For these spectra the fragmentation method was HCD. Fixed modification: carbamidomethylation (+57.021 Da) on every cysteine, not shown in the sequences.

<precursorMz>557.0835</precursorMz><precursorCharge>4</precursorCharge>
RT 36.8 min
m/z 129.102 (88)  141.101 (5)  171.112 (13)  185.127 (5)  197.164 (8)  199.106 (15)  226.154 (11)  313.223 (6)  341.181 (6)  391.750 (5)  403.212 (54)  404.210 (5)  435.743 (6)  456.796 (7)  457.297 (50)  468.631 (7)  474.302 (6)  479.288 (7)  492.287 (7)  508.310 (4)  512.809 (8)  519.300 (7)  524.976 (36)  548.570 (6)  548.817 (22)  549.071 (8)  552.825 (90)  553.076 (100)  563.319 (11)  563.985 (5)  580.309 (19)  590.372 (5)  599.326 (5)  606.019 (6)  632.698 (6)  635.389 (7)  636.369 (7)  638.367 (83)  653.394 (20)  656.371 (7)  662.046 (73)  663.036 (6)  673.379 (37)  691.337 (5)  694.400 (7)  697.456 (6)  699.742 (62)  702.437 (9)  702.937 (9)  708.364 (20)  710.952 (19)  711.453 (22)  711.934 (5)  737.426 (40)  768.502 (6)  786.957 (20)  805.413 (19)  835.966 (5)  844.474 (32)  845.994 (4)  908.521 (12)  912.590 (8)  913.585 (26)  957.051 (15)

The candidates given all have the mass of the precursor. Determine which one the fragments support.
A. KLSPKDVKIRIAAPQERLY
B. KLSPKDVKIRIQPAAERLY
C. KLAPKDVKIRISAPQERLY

C
Matches (b and y ions) = 8 for A, 3 for B and 20 for C.

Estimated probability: 0.99
Explained peaks: internal LA = 185.127 | internal PK = 226.154 | b3 = 313.223 | internal PKD = 341.181 | y6^2 = 403.212 | b13^3 = 474.302 | y13^3 = 524.976 | precursor-17^4 = 552.825 | precursor-17^4 13C = 553.076 | y14^3 = 563.319 | y4 = 580.309 | y15^3 = 606.019 | b6-18 = 635.389 | b6-17 = 636.369 | y16^3 = 638.367 | b6 = 653.394 | y17^3 = 662.046 | y11^2 = 673.379 | y5-17 = 691.337 | y18^3 = 699.742 | b13-17^2 = 702.437 | b13-17^2 13C = 702.937 | y5 = 708.364 | b13^2 = 710.952 | b13^2 13C = 711.453 | y12^2 = 737.426 | y13^2 = 786.957 | y6 = 805.413 | y14-17^2 = 835.966 | y14^2 = 844.474 | y15^2 = 908.521 | y16^2 = 957.051